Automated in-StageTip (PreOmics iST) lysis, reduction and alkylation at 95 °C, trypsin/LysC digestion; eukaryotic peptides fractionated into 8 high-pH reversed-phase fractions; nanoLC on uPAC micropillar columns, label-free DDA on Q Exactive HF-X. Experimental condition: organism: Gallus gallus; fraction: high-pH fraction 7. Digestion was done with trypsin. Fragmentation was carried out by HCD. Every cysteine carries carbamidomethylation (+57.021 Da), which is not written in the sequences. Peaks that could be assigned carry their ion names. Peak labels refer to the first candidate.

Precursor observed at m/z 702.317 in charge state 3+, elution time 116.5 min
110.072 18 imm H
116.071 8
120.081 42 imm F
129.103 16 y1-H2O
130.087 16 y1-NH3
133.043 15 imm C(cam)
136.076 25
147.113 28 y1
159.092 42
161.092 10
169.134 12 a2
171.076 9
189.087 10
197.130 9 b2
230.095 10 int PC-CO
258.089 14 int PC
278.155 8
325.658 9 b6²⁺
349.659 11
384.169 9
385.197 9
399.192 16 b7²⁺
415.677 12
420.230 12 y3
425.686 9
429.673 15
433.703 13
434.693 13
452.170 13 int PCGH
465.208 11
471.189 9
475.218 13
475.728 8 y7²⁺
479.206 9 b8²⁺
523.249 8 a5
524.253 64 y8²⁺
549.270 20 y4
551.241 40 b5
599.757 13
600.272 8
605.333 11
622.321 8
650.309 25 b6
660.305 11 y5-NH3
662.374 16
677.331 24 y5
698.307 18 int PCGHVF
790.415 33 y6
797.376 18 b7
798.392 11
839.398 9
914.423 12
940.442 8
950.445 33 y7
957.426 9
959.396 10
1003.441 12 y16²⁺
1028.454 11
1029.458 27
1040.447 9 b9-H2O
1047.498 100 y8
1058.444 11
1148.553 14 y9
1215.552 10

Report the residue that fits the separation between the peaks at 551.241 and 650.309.
The difference is 99.068, which corresponds to valine (V), residue mass 99.068.

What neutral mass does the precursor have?
M = (m/z − 1.00728) × 3 = 2103.929 Da.

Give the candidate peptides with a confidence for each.
VPCGHVFCTPCLQECLK
ID confidence: very strong, 99%

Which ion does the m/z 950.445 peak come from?
You are looking at y7 at m/z 950.445, which corresponds to the last 7 residues (CLQECLK), charge 1+.

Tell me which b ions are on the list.
b2, b5, b6, b7 and b8.